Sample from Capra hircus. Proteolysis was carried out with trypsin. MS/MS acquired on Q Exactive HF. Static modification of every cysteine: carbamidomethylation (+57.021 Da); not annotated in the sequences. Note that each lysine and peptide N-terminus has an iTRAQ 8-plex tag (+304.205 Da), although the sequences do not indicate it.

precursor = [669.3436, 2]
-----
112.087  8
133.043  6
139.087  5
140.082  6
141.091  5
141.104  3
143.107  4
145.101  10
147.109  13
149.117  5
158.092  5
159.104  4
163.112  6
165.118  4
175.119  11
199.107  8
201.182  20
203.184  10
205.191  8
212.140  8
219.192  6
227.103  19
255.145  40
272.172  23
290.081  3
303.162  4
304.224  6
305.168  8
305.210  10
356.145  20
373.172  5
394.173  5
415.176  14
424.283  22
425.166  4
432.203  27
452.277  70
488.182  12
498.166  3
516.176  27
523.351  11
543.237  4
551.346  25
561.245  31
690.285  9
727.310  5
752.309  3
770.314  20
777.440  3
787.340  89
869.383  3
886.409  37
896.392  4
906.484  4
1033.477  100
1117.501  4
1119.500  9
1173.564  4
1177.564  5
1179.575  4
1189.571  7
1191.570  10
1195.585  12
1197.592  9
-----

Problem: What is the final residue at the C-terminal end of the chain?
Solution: R, that is, arginine.

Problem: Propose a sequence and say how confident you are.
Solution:
- FVPEECPR (99%)

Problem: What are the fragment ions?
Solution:
175.119	y1
272.172	y2
432.203	y3
561.245	y4
690.285	y5
787.340	y6
394.173	y6(2+)
886.409	y7
452.277	b1
551.346	b2
777.440	b4
906.484	b5
158.092	y1-NH3
255.145	y2-NH3
415.176	y3-NH3
543.237	y4-H2O
770.314	y6-NH3
869.383	y7-NH3
424.283	a1
523.351	a2
199.107	internal PE-CO
227.103	internal PE
290.081	internal EC
356.145	internal PEE
516.176	internal PEEC
112.087	immonium R-NH3
133.043	immonium C(cam)
305.210	tag ion

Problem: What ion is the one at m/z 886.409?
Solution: m/z 886.409 corresponds to y7, i.e. the last 7 residues (VPEECPR), charge 1+.